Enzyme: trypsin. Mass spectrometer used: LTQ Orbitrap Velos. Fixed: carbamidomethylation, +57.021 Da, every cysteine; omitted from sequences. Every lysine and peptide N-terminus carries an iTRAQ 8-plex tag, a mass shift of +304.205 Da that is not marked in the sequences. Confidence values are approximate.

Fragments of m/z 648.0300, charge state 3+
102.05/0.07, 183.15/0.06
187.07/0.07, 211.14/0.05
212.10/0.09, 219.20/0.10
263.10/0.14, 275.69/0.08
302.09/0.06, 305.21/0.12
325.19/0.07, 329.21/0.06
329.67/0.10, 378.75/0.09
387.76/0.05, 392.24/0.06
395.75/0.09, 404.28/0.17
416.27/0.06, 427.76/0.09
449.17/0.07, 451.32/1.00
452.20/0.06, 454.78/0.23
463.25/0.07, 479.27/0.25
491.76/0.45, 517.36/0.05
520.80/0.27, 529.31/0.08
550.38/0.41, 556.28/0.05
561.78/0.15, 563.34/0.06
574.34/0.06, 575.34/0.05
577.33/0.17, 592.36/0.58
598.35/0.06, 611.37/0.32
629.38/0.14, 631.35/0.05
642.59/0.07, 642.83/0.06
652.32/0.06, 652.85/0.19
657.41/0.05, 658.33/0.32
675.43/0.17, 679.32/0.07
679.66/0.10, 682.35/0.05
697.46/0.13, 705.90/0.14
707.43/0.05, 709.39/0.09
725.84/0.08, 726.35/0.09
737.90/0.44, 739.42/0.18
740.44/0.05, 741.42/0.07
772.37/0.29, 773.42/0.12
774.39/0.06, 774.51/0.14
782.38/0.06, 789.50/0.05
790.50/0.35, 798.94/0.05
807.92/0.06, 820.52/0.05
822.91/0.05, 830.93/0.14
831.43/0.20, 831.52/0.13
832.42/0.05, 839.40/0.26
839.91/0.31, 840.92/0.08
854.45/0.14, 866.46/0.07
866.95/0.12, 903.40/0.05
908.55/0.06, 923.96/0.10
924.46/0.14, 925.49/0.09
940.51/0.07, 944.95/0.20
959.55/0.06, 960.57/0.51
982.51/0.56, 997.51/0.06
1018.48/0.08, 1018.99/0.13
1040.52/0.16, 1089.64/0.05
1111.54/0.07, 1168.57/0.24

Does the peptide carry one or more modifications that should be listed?
No modification to report.

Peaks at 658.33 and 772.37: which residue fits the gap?
A difference of 114.04 is observed; it matches asparagine (N), residue mass 114.04.

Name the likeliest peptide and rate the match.
VLGTVGEPINPEAWR
Assignment confidence: confident

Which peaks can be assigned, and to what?
102.05 -> imm E | 305.21 -> tag ion | 325.19 -> int PIN | 329.67 -> y5^2 | 404.28 -> b1 | 491.76 -> y8^2 | 517.36 -> b2 | 556.28 -> y9^2 | 657.41 -> b4-H2O | 658.33 -> y5 | 675.43 -> b4 | 772.37 -> y6 | 774.51 -> b5 | 831.52 -> b6 | 960.57 -> b7 | 982.51 -> y8 | 1111.54 -> y9 | 1168.57 -> y10

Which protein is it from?
Acetyl-coenzyme A synthetase (PHATRDRAFT_22974, B7G9F0), residues 399 to 413.